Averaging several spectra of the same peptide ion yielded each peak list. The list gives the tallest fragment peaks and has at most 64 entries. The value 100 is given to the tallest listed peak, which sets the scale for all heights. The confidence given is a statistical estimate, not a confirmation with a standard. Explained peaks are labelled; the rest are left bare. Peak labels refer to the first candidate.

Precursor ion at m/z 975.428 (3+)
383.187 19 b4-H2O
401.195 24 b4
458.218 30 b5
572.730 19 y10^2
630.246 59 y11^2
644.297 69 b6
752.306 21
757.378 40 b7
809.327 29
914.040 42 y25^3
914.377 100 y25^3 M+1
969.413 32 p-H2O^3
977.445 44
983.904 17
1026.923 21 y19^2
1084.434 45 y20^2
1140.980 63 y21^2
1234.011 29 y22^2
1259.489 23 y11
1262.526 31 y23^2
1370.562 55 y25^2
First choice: AISEGWLDSSYVNSGVN(deam)GSVEDDEHEK
Assignment confidence: fairly high
Formula: C123H182N32O51
Order not shown by the fragments: A1-I2, S3-E4, S9-V16, G18-K27

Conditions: The origin of the sample is Zea mays. Fragmentation used: CID.